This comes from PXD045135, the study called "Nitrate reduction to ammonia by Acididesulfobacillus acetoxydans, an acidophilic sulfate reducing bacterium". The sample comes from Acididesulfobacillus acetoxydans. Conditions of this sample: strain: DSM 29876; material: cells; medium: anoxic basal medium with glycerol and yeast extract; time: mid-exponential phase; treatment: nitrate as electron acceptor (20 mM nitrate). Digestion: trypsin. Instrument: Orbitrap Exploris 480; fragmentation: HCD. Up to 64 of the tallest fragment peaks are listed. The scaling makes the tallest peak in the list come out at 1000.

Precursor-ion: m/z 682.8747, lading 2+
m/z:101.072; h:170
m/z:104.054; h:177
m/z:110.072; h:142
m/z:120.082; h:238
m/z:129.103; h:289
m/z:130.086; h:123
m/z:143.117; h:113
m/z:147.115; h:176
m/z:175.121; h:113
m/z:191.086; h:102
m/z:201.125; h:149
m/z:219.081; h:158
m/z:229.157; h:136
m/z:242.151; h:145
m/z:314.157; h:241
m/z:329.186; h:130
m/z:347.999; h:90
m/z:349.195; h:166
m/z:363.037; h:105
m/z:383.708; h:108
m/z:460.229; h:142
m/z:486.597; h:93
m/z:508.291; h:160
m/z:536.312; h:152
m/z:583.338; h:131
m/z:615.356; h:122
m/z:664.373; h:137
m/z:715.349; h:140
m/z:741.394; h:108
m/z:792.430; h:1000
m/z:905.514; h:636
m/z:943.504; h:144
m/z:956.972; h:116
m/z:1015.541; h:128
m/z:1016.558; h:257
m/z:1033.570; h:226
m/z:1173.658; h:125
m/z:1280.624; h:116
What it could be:
#1 MSIQIGAQFLEK 0.90
Modified residues: none
Theoretical neutral mass: 1363.7170 Da
Precursor mass error: +13.1 ppm
Explained intensity: 69%
Backbone bonds with an ion: 7 of 11
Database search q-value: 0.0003
Taxon: Acididesulfobacillus acetoxydans
Order not fixed by the main ion series: M1-S2, G6-A7, F9-E11
Interpreted peaks:
101.072  imm Q
104.054  imm M
120.082  imm F
129.103  y1-H2O
130.086  y1-NH3
147.115  y1
191.086  a2
201.125  int SI
219.081  b2
242.151  int IQ
314.157  b3-H2O
329.186  int SIQ
460.229  b4
508.291  y9-H2O^2+
536.312  y4
664.373  y5
792.430  y7
905.514  y8
1016.558  y9-NH3
1033.570  y9